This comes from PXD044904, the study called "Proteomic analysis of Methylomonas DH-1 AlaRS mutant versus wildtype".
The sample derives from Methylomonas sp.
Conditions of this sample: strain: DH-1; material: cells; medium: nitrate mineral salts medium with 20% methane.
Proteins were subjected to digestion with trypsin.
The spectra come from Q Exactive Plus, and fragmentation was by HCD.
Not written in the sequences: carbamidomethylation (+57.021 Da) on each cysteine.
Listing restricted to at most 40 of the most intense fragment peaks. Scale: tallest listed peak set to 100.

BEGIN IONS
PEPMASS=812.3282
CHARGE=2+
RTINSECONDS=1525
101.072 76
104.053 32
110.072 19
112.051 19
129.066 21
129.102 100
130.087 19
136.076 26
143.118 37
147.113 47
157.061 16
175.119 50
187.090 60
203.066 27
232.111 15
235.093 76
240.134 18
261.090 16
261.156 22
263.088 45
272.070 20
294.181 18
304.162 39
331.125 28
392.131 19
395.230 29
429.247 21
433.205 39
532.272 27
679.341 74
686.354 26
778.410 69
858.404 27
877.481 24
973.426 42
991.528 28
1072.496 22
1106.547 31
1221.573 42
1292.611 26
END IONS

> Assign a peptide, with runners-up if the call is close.
MMECVDGDYQTFK
Match confidence: firm

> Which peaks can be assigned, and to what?
147.113 = y1, 294.181 = y2, 395.230 = y3, 686.354 = y5, 858.404 = y7, 973.426 = y8, 1072.496 = y9, 263.088 = b2, 392.131 = b3, 129.102 = y1-H2O, 130.087 = y1-NH3, 235.093 = a2, 101.072 = imm(Q), 104.053 = imm(M), 136.076 = imm(Y)